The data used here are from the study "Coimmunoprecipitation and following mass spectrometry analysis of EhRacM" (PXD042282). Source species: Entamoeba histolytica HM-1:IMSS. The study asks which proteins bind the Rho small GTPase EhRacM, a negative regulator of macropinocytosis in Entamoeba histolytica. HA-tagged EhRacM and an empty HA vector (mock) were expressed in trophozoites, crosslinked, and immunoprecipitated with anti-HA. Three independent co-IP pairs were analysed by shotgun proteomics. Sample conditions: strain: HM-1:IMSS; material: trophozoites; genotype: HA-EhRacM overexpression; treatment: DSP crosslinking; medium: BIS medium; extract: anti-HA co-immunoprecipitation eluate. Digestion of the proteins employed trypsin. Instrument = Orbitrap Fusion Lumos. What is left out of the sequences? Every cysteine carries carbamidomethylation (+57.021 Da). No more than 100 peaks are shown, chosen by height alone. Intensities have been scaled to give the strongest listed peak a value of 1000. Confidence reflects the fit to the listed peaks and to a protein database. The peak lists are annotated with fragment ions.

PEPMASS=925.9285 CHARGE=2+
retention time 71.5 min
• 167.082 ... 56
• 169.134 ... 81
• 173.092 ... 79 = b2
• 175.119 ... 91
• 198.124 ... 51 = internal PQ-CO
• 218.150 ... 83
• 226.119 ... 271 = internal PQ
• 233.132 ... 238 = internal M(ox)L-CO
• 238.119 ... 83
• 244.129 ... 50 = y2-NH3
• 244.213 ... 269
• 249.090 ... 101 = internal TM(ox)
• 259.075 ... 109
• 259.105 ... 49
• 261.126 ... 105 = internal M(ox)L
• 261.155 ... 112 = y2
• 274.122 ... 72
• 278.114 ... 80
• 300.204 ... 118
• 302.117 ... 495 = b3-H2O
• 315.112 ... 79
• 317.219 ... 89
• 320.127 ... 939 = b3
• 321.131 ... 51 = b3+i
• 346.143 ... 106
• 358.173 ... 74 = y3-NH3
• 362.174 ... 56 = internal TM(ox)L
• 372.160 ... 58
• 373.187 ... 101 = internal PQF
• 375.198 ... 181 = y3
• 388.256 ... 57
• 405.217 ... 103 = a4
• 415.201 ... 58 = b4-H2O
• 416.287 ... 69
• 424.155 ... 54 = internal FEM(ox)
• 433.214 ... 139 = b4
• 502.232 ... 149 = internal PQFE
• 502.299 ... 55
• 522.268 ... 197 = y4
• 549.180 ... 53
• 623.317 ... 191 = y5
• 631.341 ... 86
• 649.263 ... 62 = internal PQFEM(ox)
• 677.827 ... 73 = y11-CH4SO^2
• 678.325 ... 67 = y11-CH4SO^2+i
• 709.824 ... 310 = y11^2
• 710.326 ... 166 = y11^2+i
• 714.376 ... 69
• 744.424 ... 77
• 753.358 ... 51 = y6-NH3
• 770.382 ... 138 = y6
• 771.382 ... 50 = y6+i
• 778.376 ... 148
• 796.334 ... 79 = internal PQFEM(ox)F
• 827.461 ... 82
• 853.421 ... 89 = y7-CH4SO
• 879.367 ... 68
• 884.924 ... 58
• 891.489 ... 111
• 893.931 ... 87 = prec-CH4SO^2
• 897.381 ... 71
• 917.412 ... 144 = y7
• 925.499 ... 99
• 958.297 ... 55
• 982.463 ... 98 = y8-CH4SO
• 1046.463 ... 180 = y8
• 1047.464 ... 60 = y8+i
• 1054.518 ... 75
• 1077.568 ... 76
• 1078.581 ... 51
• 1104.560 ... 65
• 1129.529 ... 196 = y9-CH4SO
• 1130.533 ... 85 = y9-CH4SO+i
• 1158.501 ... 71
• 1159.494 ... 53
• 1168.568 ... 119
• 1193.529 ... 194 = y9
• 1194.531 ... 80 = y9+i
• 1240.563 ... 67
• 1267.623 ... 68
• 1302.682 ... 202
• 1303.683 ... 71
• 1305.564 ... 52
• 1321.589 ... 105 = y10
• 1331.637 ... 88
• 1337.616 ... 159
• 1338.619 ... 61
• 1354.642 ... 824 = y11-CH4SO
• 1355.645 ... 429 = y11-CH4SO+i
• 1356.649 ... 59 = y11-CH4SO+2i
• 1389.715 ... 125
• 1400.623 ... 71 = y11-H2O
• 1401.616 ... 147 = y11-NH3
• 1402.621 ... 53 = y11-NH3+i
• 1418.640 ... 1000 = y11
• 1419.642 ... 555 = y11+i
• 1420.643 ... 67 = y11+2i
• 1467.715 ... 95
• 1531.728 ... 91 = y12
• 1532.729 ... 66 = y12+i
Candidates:
* ATM(ox)LPQFEM(ox)FTFNNK	99%
Modified residues: oxidation on M3 and oxidation on M9; Elemental formula: C83H123N19O25S2; Monoisotopic mass: 1849.8379 Da; Error: +2.5 ppm; Backbone bonds with an ion: 12 of 14; Protein's organism: Entamoeba histolytica; Observed mass: 1849.842 Da; Order not shown by the fragments: A1-T2, N14-K15